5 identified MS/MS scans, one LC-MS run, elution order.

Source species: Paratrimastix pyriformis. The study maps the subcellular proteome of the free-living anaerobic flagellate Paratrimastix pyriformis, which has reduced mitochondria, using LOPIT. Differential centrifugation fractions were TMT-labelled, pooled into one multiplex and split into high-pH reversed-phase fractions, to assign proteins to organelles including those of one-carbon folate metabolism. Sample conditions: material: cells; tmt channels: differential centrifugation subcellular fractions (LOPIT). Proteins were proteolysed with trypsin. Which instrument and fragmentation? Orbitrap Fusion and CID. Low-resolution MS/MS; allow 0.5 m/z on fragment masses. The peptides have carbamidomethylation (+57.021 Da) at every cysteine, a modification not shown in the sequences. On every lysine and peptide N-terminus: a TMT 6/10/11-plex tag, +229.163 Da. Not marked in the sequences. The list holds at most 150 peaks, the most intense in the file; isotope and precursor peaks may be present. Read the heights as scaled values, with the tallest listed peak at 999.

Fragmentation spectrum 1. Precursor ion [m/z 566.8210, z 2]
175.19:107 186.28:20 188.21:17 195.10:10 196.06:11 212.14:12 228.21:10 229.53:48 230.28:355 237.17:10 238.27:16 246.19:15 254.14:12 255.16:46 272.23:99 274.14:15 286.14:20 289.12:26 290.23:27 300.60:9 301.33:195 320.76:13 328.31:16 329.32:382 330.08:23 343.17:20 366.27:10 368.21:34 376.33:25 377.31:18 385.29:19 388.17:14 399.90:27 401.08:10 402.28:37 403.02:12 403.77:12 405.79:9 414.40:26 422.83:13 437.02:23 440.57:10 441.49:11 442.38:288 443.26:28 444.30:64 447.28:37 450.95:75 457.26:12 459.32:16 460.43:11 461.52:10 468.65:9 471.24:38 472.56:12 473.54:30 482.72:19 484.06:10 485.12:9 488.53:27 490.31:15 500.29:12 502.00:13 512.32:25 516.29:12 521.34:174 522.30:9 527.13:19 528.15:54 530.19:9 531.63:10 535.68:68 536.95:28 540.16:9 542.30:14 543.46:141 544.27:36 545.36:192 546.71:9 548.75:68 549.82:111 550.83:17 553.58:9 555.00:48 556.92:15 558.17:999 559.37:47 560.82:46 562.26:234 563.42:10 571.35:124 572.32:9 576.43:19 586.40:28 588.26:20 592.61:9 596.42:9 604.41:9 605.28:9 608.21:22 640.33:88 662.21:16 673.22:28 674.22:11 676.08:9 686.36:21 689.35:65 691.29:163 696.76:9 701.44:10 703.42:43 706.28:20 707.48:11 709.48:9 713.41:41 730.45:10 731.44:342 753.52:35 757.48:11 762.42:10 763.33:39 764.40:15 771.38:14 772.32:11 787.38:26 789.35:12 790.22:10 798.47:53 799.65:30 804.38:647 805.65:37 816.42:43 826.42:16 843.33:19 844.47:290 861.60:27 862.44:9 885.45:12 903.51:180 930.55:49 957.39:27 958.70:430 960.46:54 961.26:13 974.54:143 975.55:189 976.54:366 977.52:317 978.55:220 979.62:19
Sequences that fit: {"VLECLNR": 0.99}
Matched intensity: 52%
Taxon: Paratrimastix pyriformis
Neutral mass: 1131.627 Da
Assigned peaks: 175.19 = y_1, 272.23 = y_2-NH3, 289.12 = y_2, 301.33 = a_1, 329.32 = b_1, 402.28 = y_3, 414.40 = a_2, 442.38 = b_2, 443.26 = b_2 isotope, 543.46 = a_3, 545.36 = y_4-NH3, 558.17 = parent-H2O++, 562.26 = y_4, 563.42 = y_4 isotope, 571.35 = b_3, 572.32 = b_3 isotope, 691.29 = y_5, 703.42 = a_4, 713.41 = b_4-H2O, 731.44 = b_4, 787.38 = y_6-NH3, 804.38 = y_6, 844.47 = b_5, 930.55 = a_6, 958.70 = b_6

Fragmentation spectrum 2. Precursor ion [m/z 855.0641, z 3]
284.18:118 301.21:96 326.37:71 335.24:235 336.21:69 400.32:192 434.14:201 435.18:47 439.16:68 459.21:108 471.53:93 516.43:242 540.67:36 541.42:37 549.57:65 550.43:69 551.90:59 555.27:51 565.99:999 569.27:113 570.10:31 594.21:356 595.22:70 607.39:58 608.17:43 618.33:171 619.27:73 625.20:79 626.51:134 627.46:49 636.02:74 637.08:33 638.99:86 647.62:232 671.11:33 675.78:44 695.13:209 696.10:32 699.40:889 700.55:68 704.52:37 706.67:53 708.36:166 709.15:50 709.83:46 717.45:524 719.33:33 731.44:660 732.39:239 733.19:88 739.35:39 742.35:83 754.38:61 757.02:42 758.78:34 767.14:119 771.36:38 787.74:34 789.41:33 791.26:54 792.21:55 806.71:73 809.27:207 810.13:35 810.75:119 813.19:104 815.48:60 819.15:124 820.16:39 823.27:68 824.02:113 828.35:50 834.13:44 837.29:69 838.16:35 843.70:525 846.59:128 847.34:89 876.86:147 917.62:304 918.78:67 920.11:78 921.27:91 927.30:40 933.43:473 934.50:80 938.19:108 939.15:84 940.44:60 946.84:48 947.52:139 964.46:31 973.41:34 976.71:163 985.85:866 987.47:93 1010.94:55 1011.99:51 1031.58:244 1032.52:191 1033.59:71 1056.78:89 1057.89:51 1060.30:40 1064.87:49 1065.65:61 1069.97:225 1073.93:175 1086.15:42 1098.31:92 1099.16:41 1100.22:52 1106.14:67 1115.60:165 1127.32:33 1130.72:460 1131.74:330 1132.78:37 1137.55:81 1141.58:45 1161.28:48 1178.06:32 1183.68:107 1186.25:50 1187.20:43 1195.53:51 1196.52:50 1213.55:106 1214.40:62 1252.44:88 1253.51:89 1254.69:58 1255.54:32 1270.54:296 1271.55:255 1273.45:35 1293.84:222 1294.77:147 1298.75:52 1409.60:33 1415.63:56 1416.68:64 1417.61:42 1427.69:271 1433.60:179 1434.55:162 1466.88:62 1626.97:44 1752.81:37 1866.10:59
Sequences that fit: {"QIFIWNVYGDCENTCVCR": 0.99}
Matched intensity: 49%
Taxon: Paratrimastix pyriformis
Neutral mass: 2562.170 Da
Assigned peaks: 335.24 = y_2, 434.14 = y_3, 435.18 = y_3 isotope, 516.43 = b_6++, 565.99 = b_7++, 594.21 = y_4, 595.22 = y_4 isotope, 607.39 = y_9++, 618.33 = b_3, 619.27 = b_3 isotope, 695.13 = y_5, 696.10 = y_5 isotope, 708.36 = y_11-H2O++, 717.45 = y_11++, 731.44 = b_4, 732.39 = b_4 isotope, 767.14 = y_12++, 809.27 = y_6, 810.13 = y_6 isotope, 824.02 = y_13++, 917.62 = b_5, 918.78 = b_5 isotope, 921.27 = y_7-NH3, 938.19 = y_7, 973.41 = y_15++, 976.71 = b_14-H2O++, 985.85 = b_14++, 1031.58 = b_6, 1032.52 = b_6 isotope, 1098.31 = y_8, 1099.16 = y_8 isotope, 1130.72 = b_7, 1131.74 = b_7 isotope, 1213.55 = y_9, 1214.40 = y_9 isotope, 1270.54 = y_10, 1271.55 = y_10 isotope, 1293.84 = b_8, 1294.77 = b_8 isotope, 1433.60 = y_11, 1434.55 = y_11 isotope

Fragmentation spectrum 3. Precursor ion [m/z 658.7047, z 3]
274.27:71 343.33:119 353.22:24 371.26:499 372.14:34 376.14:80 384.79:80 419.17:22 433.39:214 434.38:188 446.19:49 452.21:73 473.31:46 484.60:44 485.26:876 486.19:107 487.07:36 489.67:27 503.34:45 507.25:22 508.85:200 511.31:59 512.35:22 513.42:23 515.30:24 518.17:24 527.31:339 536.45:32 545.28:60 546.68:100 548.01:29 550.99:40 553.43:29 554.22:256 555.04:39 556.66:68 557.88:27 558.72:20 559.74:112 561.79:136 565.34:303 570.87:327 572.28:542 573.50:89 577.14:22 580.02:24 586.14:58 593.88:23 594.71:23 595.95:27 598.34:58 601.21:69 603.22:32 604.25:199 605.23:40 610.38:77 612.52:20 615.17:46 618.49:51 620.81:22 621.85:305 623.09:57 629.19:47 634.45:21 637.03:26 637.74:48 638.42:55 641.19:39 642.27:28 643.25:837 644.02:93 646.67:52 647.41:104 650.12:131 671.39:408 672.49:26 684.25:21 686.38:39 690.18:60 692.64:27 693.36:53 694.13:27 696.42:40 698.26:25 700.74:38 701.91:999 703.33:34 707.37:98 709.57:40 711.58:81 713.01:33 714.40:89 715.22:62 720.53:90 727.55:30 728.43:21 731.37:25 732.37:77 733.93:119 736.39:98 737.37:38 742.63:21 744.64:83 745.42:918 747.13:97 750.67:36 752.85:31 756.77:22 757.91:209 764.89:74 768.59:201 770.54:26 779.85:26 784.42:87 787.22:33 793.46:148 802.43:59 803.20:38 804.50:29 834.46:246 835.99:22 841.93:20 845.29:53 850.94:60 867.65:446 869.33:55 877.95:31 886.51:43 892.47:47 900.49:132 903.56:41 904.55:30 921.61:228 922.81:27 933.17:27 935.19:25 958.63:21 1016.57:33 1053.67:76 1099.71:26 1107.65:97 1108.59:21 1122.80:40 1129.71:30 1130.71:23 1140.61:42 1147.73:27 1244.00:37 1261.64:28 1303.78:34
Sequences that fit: {"LPASLGVWSYVSNPVR": 0.99}
Matched intensity: 57%
Taxon: Paratrimastix pyriformis
Neutral mass: 1973.092 Da
Assigned peaks: 274.27 = y_2, 343.33 = b_1, 371.26 = y_3, 372.14 = y_3 isotope, 384.79 = b_6++, 485.26 = y_4, 486.19 = y_4 isotope, 511.31 = b_3, 512.35 = b_3 isotope, 527.31 = b_8++, 554.22 = y_9++, 570.87 = b_9++, 572.28 = y_5, 598.34 = b_4, 604.25 = y_10++, 643.25 = b_10-H2O++, 671.39 = y_6, 672.49 = y_6 isotope, 701.91 = b_11++, 711.58 = b_5, 736.39 = b_12-H2O++, 745.42 = b_12++, 768.59 = b_6, 793.46 = b_13-H2O++, 834.46 = y_7, 867.65 = b_7, 900.49 = b_15++, 921.61 = y_8, 922.81 = y_8 isotope, 1053.67 = b_8, 1107.65 = y_9, 1108.59 = y_9 isotope, 1140.61 = b_9, 1303.78 = b_10

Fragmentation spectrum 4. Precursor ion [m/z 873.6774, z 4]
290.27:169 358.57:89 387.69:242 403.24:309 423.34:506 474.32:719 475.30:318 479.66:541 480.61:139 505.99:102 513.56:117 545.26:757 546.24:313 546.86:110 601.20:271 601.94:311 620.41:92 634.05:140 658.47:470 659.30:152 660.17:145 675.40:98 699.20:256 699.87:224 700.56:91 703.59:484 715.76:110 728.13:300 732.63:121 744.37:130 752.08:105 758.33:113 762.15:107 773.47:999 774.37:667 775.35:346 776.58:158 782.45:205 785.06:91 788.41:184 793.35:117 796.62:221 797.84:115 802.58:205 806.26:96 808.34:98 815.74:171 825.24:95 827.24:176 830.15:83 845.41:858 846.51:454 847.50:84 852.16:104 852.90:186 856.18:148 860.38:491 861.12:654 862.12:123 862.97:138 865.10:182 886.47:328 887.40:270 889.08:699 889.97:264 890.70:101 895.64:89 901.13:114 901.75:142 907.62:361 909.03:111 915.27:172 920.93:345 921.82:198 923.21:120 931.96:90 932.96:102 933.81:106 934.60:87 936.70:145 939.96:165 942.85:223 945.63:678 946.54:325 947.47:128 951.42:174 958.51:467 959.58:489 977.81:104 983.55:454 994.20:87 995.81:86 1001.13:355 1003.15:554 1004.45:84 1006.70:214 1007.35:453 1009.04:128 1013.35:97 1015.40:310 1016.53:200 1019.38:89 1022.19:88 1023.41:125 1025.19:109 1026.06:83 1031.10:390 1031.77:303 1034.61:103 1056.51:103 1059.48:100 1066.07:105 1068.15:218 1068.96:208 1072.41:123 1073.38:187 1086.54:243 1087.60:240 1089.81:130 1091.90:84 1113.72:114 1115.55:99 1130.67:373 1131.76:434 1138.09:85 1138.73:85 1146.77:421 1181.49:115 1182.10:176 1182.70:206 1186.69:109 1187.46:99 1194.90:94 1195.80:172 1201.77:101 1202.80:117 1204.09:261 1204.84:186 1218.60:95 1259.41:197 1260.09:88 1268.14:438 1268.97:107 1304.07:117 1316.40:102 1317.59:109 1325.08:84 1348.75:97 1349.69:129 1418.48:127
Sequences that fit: {"AVSSEAALQDFDQQGLDGNWDEIDIAALDR": 0.99}
Matched intensity: 30%
Taxon: Paratrimastix pyriformis
Neutral mass: 3490.680 Da
Assigned peaks: 290.27 = y_2, 403.24 = y_3, 474.32 = y_4, 545.26 = y_5, 546.24 = y_5 isotope, 658.47 = y_6, 659.30 = y_6 isotope, 703.59 = b_5, 773.47 = y_7, 845.41 = b_7, 846.51 = b_7 isotope, 886.47 = y_8, 889.08 = b_15++, 945.63 = b_16++, 958.51 = b_8, 1003.15 = b_17++, 1015.40 = y_9 or y_18++, 1031.77 = b_18++, 1086.54 = b_9, 1130.67 = y_10, 1201.77 = b_10, 1348.75 = b_11

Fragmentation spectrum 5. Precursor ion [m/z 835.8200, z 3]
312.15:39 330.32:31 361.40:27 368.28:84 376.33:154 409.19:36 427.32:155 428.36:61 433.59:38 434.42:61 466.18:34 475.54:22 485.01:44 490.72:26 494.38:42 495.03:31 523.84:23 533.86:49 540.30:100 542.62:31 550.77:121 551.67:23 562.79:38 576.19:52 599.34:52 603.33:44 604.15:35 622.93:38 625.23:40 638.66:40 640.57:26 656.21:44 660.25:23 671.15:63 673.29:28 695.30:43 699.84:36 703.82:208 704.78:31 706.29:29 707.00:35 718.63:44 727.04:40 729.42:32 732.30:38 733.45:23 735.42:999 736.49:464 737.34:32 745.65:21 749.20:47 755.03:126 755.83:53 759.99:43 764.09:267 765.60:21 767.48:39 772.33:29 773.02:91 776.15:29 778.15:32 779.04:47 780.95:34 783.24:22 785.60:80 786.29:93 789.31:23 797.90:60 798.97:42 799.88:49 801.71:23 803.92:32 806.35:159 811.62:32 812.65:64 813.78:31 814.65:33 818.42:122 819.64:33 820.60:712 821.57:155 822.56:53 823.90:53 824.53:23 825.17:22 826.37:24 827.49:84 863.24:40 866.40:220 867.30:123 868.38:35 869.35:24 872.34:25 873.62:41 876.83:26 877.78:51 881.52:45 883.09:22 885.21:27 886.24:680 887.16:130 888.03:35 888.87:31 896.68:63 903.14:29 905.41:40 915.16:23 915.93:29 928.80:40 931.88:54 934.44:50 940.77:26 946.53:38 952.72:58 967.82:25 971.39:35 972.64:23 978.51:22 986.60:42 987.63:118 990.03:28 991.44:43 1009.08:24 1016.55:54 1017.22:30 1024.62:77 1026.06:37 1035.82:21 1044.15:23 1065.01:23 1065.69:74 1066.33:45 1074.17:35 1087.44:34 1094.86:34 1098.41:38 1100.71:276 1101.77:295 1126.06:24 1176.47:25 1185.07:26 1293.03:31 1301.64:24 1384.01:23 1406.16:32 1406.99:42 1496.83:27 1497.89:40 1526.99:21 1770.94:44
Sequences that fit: {"VATSALTNLPITDLMPYVK": 0.99}
Matched intensity: 45%
Taxon: Paratrimastix pyriformis
Neutral mass: 2504.438 Da
Assigned peaks: 368.28 = y_4++, 376.33 = y_1, 550.77 = b_9++, 703.82 = y_10++, 735.42 = y_4, 736.49 = y_4 isotope, 755.03 = b_13-H2O++, 759.99 = y_11++, 764.09 = b_13++, 820.60 = b_14++, 866.40 = y_5, 867.30 = y_5 isotope, 873.62 = b_7, 886.24 = b_15++, 987.63 = b_8, 1100.71 = b_9, 1526.99 = b_13, 1770.94 = b_15